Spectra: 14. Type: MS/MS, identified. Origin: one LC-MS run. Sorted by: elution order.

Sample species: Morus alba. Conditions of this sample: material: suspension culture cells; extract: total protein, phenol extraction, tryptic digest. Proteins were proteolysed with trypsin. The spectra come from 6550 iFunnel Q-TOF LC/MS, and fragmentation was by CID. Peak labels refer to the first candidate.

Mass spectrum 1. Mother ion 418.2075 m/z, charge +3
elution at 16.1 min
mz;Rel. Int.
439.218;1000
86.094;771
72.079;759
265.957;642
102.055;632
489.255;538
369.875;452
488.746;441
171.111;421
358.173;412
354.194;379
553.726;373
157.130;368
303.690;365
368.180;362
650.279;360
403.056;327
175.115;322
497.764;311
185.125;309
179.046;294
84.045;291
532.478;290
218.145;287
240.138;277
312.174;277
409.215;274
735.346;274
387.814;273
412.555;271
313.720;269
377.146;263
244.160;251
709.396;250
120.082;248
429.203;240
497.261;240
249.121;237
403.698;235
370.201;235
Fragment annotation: 735.346: y6+, 368.180: y6++, 403.698: y7++ +A, 439.218: y8++ +A, 488.746: y9++ +V, 358.173: b3-H2O+, 102.055: a1+, 249.121: a2+, 72.079: Imm-V, 84.045: Imm-E-H2O, 120.082: Imm-F
Best candidate: EFVAASDEEKK
Conf.: 0.90
PTMs: none; Elemental formula: C54H85N13O21; Cleavages seen: 4 of 10; Residues the ladder does not order: E1-F2, S6-K11

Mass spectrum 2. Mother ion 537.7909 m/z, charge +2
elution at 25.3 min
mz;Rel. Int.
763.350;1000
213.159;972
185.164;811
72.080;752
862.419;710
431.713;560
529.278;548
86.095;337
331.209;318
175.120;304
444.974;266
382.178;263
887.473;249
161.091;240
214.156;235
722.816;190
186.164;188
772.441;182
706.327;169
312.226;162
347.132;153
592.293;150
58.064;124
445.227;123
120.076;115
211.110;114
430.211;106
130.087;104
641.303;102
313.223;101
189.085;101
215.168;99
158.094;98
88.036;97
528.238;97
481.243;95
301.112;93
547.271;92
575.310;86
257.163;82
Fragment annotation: 175.120: y1+ +R, 331.209: y3+ +GV, 706.327: y6+ +C(+57.02)QS, 763.350: y7+ +G, 382.178: y7++, 862.419: y8+ +V, 431.713: y8++, 481.243: y9++ +V, 213.159: b2+ +LV, 312.226: b3+ +V, 529.278: b5+ +GC(+57.02), 158.094: y1-NH3+, 257.163: y2-NH3+, 185.164: a2+, 72.080: Imm-V, 86.095: Imm-L/I
Best candidate: LVVGC(+57.02)QSGVR
Conf.: 0.99
PTMs: carbamidomethylation on C5; Elemental formula: C44H79N15O14S; Cleavages seen: 7 of 9; Residues the ladder does not order: Q6-S7, G8-V9

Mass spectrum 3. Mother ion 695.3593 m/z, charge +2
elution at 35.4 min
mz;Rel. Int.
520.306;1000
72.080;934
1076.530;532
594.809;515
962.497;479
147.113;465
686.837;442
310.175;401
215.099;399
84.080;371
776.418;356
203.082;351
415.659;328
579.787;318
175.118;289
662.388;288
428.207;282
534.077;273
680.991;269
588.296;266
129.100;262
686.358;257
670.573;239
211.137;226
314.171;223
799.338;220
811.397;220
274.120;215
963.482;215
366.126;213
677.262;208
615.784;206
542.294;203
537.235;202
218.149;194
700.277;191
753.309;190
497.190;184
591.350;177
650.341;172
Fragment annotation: 147.113: y1+ +K, 310.175: y2+ +Y, 520.306: y4+ +PI, 591.350: y5+ +A, 662.388: y6+ +A, 776.418: y7+ +N, 962.497: y9+ +GE, 1076.530: y10+ +N, 588.296: y11++ +V, 215.099: b2+ +VD, 314.171: b3+ +V, 428.207: b4+ +N, 799.338: b8+, 129.100: y1-H2O+, 579.787: y11-NH3++, 686.358: parent-H2O++, 686.837: parent-NH3++, 72.080: Imm-V, 84.080: Imm-K-NH3
Best candidate: VDVNGENAAPIYK
Conf.: 0.90
PTMs: none; Elemental formula: C61H96N16O21; Cleavages seen: 9 of 12; Residues the ladder does not order: V1-D2, G5-E6, P10-I11

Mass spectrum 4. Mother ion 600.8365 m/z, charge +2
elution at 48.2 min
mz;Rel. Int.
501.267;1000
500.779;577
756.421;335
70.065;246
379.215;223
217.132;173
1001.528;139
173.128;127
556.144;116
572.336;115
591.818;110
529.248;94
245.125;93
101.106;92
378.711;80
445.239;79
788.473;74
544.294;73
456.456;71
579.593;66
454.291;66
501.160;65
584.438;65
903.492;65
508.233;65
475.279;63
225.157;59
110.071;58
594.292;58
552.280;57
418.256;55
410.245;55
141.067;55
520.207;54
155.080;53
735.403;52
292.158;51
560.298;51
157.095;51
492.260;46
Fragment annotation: 418.256: y4+, 475.279: y5+ +G, 572.336: y6+ +P, 756.421: y8+ +PS, 378.711: y8++, 903.492: y9+ +F, 500.779: y10++ +P, 544.294: y11++ +S, 445.239: b4+, 492.260: y10-NH3++, 173.128: a2+, 591.818: parent-H2O++, 70.065: Imm-P, 101.106: Imm-K
Best candidate: LSPFPSPGVATK
Conf.: 0.99
PTMs: none; Elemental formula: C56H89N13O16; Cleavages seen: 7 of 11; Residues the ladder does not order: P5-S6, V9-K12

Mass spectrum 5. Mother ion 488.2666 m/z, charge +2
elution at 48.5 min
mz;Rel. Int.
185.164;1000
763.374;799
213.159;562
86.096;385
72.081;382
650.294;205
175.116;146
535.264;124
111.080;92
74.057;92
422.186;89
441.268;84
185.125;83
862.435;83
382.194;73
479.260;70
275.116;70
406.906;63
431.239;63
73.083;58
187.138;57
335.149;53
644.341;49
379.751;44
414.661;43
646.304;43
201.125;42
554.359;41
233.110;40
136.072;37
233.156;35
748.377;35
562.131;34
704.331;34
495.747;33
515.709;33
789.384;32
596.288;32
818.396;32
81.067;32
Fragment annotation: 175.116: y1+ +R, 335.149: y2+ +C(+57.02), 422.186: y3+ +S, 535.264: y4+ +L, 650.294: y5+ +D, 763.374: y6+ +L, 382.194: y6++, 862.435: y7+ +V, 213.159: b2+ +LV, 441.268: b4+ +LD, 554.359: b5+ +L, 185.164: a2+, 479.260: parent-H2O++, 201.125: internal LS, 72.081: Imm-V, 86.096: Imm-L/I, 73.083: Imm-V isotope
Best candidate: LVLDLSC(+57.02)R
Conf.: 0.99
PTMs: carbamidomethylation on C7; Elemental formula: C41H74N12O13S; Cleavages seen: 7 of 7; Residues the ladder does not order: none

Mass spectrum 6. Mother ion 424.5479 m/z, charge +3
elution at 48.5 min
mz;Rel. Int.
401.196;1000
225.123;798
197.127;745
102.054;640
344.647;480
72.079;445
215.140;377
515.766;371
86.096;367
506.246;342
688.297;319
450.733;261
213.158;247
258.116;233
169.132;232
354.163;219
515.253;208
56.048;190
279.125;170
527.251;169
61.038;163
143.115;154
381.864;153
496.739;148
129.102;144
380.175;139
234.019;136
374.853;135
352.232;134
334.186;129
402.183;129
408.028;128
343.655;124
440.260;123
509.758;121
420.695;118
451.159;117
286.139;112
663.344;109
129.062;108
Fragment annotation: 688.297: y5+, 401.196: y6++ +L, 450.733: y7++ +V, 515.253: y8++ +E, 506.246: y8-H2O++, 225.123: b2-H2O+, 354.163: b3-H2O+, 102.054: a1+, 215.140: a2+, 213.158: internal VL, 72.079: Imm-V, 86.096: Imm-L/I
Best candidate: ELEVLMMHNR
Conf.: 0.90
PTMs: none; Elemental formula: C53H90N16O16S2; Cleavages seen: 4 of 9; Residues the ladder does not order: E1-L2, M6-R10

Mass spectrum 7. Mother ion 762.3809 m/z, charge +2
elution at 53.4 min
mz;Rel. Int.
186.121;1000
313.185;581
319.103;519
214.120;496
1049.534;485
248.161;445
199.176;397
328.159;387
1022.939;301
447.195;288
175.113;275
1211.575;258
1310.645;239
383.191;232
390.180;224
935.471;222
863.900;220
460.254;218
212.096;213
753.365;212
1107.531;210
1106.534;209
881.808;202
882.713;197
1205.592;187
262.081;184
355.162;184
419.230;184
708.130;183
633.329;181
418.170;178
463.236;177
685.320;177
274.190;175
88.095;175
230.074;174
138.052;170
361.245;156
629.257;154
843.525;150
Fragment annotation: 248.161: y2+ +TK, 361.245: y3+ +L, 935.471: y9+, 1211.575: y11+ +FE, 1310.645: y12+ +V, 214.120: b2+ +NV, 313.185: b3+ +V, 460.254: b4+ +F, 186.121: a2+
Best candidate: NVVFEADSDSVLTK
Conf.: 0.90
PTMs: none; Elemental formula: C66H106N16O25; Cleavages seen: 6 of 13; Residues the ladder does not order: N1-V2, A6-V11, T13-K14

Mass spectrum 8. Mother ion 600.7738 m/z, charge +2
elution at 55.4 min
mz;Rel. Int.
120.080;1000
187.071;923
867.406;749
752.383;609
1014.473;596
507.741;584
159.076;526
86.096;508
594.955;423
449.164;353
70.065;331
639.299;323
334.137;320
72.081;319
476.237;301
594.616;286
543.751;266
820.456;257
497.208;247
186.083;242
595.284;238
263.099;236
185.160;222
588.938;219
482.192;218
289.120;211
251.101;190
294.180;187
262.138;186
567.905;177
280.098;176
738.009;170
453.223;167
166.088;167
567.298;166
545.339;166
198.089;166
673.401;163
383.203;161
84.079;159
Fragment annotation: 262.138: y2+ +DK, 476.237: y4+ +DV, 639.299: y5+ +Y, 752.383: y6+ +L, 867.406: y7+ +D, 1014.473: y8+ +F, 507.741: y8++, 187.071: b2+ +DA, 334.137: b3+ +F, 449.164: b4+ +D, 159.076: a2+, 72.081: Imm-V, 84.079: Imm-K-NH3, 86.096: Imm-L/I, 120.080: Imm-F
Best candidate: DAFDLYDVDK
Conf.: 0.99
PTMs: none; Elemental formula: C54H77N11O20; Cleavages seen: 6 of 9; Residues the ladder does not order: D1-A2, D7-V8, D9-K10

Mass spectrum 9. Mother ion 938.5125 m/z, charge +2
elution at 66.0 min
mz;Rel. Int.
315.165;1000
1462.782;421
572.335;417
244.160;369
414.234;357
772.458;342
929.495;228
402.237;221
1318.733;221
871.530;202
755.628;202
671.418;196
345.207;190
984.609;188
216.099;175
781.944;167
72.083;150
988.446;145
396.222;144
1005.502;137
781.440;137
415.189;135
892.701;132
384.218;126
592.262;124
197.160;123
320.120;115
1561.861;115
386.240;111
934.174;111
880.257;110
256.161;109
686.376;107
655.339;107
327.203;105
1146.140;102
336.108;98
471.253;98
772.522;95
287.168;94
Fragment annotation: 345.207: y3+ +TPK, 402.237: y4+ +G, 572.335: y6+ +GL, 671.418: y7+ +V, 772.458: y8+ +T, 871.530: y9+ +V, 984.609: y10+ +I, 1318.733: y13+ +GNY, 1462.782: y15+ +GS, 1561.861: y16+ +V, 781.440: y16++, 216.099: b3+ +SGA, 315.165: b4+ +V, 414.234: b5+ +V, 471.253: b6+ +G, 1005.502: b11+, 327.203: y3-H2O+, 384.218: y4-H2O+, 396.222: b5-H2O+, 386.240: a5+, 929.495: parent-H2O++, 72.083: Imm-V, 781.944: y16++ isotope
Best candidate: SGAVVGSGNYIVTVGLGTPK
Conf.: 0.99
PTMs: none; Elemental formula: C83H138N22O27; Cleavages seen: 12 of 19; Residues the ladder does not order: S1-A3, G8-Y10, G15-L16, T18-K20

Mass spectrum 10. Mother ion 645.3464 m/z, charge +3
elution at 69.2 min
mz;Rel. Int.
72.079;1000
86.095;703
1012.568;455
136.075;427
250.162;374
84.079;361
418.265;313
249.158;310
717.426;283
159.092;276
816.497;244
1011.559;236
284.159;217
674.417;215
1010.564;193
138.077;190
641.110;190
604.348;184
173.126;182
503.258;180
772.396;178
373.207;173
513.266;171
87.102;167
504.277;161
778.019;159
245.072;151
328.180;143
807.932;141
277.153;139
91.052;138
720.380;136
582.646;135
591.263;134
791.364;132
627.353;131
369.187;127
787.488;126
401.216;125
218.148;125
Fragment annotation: 218.148: y2+ +AK, 418.265: y4+ +TV, 604.348: y5+ +W, 717.426: y6+ +I, 816.497: y7+ +V, 373.207: b4+, 807.932: y16-H2O++, 284.159: b3-H2O+, 513.266: b6-H2O+, 401.216: internal IWT, 72.079: Imm-V, 84.079: Imm-K-NH3, 86.095: Imm-L/I, 159.092: Imm-W
Best candidate: STIASASQDGTVVIWTVAK
Conf.: 0.90
PTMs: none; Elemental formula: C85H140N22O29; Cleavages seen: 6 of 18; Residues the ladder does not order: S1-A4, S5-V12, T16-V17, A18-K19

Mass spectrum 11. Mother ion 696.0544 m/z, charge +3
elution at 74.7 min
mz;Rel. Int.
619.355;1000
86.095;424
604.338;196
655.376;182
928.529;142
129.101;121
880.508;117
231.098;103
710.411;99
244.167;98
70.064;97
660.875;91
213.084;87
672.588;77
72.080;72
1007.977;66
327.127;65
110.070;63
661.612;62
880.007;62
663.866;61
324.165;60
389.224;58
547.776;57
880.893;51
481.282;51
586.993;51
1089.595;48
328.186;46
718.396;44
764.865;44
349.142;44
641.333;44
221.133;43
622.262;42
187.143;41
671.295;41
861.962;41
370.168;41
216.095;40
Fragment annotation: 244.167: y2+ +PK, 655.376: y6+, 328.186: y6++, 604.338: y11++, 660.875: y12++ +L, 710.411: y13++ +V, 880.007: y16++ +PEL, 928.529: y17++ +P, 619.355: y17+++, 231.098: b2+ +ET, 129.101: y1-H2O+, 213.084: b2-H2O+, 327.127: internal PDN, 70.064: Imm-P, 72.080: Imm-V, 86.095: Imm-L/I, 880.508: y16++ isotope
Best candidate: ETPPELVLPDNILPDKAPK
Conf.: 0.90
PTMs: none; Elemental formula: C95H156N22O30; Cleavages seen: 7 of 18; Residues the ladder does not order: E1-T2, P4-L6, P9-L13, P14-A17, P18-K19

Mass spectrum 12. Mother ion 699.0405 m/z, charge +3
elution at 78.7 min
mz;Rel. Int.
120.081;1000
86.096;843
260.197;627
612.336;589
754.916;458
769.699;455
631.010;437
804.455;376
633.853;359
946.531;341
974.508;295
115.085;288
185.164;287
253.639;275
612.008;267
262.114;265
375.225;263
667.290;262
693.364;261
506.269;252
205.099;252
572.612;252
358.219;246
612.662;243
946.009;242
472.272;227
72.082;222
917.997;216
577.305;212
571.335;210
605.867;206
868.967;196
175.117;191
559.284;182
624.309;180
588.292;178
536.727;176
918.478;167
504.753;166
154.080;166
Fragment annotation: 260.197: y2+ +LK, 375.225: y3+ +D, 472.272: y4+ +P, 571.335: y5+ +V, 577.305: y10++, 633.853: y11++ +L, 754.916: y13++ +LE, 804.455: y14++ +V, 868.967: y15++ +E, 946.009: y17++ +GP, 631.010: y17+++, 974.508: y18++ +G, 205.099: b2+ +FG, 262.114: b3+ +G, 918.478: b17++, 693.364: parent-NH3+++, 72.082: Imm-V, 86.096: Imm-L/I, 120.081: Imm-F
Best candidate: FGGPEVLELRPDVDVPDLK
Conf.: 0.99
PTMs: none; Elemental formula: C95H151N23O30; Cleavages seen: 12 of 18; Residues the ladder does not order: L7-E8, R10-D14, L18-K19

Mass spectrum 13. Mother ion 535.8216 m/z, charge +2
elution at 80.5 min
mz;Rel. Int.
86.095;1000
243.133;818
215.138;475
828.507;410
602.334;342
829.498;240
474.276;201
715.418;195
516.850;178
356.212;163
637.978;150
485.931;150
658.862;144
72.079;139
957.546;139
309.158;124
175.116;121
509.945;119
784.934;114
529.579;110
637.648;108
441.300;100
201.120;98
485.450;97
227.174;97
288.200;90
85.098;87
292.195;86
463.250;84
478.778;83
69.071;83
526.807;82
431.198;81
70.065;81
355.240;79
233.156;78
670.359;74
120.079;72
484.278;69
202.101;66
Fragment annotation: 175.116: y1+ +R, 288.200: y2+ +L, 474.276: y3+ +W, 602.334: y4+ +Q, 715.418: y5+ +I, 828.507: y6+ +L, 957.546: y7+ +E, 243.133: b2+ +IE, 356.212: b3+ +L, 215.138: a2+, 526.807: parent-H2O++, 227.174: internal LI, 86.095: Imm-L/I
Best candidate: IELIQWLR
Conf.: 0.99
PTMs: none; Elemental formula: C51H83N13O12; Cleavages seen: 7 of 7; Residues the ladder does not order: none

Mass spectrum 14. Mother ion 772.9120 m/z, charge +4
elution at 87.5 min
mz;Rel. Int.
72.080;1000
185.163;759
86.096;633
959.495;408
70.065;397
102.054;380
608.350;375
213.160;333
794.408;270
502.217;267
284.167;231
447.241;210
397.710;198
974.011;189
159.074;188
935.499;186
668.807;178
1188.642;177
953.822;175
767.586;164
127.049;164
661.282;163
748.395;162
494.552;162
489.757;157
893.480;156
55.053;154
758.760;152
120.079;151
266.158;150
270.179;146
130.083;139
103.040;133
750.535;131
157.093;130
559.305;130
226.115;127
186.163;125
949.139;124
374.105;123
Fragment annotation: 284.167: y2+ +HK, 608.350: y6+, 794.408: y8+ +GE, 397.710: y8++, 893.480: y9+ +V, 447.241: y9++, 974.011: y18++, 959.495: y27+++, 213.160: b2+ +VL, 270.179: b3+ +G, 266.158: y2-H2O+, 185.163: a2+, 226.115: internal PAG, 70.065: Imm-P, 72.080: Imm-V, 86.096: Imm-L/I, 102.054: Imm-E, 120.079: Imm-F
Best candidate: VLGSEDLPIFALQDDRVVEVVGEPAGVHK
Conf.: 0.90
PTMs: none; Elemental formula: C138H222N36O44; Cleavages seen: 7 of 28; Residues the ladder does not order: V1-L2, S4-A11, L12-V20, G22-E23, P24-V27, H28-K29